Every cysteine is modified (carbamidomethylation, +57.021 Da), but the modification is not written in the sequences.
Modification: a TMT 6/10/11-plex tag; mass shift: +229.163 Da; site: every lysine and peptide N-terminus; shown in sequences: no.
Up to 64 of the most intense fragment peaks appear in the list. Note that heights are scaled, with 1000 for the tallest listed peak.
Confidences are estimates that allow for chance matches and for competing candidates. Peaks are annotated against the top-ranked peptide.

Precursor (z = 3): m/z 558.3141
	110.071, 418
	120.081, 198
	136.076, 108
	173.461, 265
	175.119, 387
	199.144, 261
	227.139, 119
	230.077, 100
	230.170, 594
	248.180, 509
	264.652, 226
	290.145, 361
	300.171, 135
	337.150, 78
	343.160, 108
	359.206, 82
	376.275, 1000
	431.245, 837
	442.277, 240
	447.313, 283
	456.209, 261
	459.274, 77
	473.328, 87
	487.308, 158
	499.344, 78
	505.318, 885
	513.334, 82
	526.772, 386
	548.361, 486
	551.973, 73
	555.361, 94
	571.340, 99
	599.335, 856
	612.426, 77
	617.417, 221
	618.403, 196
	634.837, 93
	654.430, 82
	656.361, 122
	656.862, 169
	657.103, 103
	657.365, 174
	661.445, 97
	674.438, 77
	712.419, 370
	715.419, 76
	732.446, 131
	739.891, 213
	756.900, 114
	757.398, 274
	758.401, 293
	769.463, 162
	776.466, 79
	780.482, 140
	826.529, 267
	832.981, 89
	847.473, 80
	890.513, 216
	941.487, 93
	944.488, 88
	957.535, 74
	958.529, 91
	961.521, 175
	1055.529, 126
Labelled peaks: y1 +K = 376.275; y2 +E = 505.318; y3 +L = 618.403; y4 +N = 732.446; y5 +D = 847.473; y6 +N = 961.521; b2 +SN = 431.245; b4 +PA = 599.335; b5 +L = 712.419; b7 +ND = 941.487; b8 +N = 1055.529; y2-18 = 487.308; y4-17 = 715.419; y6-17 = 944.488; a4 = 571.340; LND internal = 343.160; tag ion = 230.170
Leading candidate: SNPALNDNLEK
Confidence: 0.99
Molecular formula: C66[13C]8H123N17[15N]2O24
Theoretical neutral mass: 1671.9197 Da
Error: +0.4 ppm
Share of listed intensity explained: 41%
Backbone bonds with an ion: 8 of 10
Source protein: Chloride intracellular channel protein 1 (CLIC1, O00299)
Species: Homo sapiens

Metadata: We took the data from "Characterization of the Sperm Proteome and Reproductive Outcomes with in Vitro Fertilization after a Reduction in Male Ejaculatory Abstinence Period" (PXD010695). The biological source of the sample is Homo sapiens. Sample conditions: material: sperm from semen; clinical group: normal. Protein cleavage by trypsin. Instrument used: Orbitrap Fusion. Fragmentation used: HCD.